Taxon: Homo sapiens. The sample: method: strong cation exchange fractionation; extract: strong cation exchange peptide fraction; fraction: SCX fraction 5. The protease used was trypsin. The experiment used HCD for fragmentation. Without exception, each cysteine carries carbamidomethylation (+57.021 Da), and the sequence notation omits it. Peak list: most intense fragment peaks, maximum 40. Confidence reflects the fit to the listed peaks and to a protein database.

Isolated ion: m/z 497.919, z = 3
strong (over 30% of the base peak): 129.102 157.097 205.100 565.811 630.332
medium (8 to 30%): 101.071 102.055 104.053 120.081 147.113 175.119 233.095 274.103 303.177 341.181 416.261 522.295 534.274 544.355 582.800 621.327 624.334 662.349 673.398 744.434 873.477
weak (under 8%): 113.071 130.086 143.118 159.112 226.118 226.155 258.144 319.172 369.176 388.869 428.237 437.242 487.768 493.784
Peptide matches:
1. TMESGLEAEKLQR, 0.99
Chemical formula: C61H106N18O23S | Calculated mass: 1490.7399 Da | Residues whose order the peaks leave open: T1-M2
Marked peaks: {"imm Q": 101.071, "imm E": 102.055, "imm M": 104.053, "y1": 175.119, "a2": 205.100, "b2": 233.095, "internal EK": 258.144, "internal ESG": 274.103, "y2": 303.177, "y3": 416.261, "y7-H2O++": 428.237, "y7++": 437.242, "y8++": 493.784, "y9++": 522.295, "y4": 544.355, "y10++": 565.811, "y11-H2O++": 621.327, "y11++": 630.332, "y5": 673.398, "y6": 744.434, "y7": 873.477}